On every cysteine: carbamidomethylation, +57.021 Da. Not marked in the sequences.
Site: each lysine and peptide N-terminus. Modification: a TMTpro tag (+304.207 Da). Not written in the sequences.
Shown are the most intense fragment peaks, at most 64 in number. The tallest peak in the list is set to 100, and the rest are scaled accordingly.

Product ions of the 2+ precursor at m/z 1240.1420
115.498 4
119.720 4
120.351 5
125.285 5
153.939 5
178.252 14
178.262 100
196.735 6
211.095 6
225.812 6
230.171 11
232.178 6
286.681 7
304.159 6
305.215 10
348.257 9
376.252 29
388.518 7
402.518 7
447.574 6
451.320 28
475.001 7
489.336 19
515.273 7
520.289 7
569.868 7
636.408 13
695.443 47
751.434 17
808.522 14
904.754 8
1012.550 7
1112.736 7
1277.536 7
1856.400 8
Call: ALFDFNGNDEEDLPFK
ID confidence: almost certain
Precursor error: +5.3 ppm | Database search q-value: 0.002 | Source protein: Adapter molecule crk (Crk, Q64010) | Precursor neutral mass: 2478.269 Da
Marked peaks:
m/z 451.320: y1
m/z 695.443: y3
m/z 808.522: y4
m/z 376.252: b1
m/z 489.336: b2
m/z 636.408: b3
m/z 751.434: b4
m/z 1012.550: b6
m/z 348.257: a1
m/z 305.215: intact tag

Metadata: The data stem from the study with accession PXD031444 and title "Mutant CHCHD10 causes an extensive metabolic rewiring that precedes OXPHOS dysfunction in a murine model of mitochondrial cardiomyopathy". Sample source (organism): Mus musculus. The proteins were cleaved with trypsin. The instrument in this experiment was Orbitrap Fusion Lumos; ions were fragmented by HCD.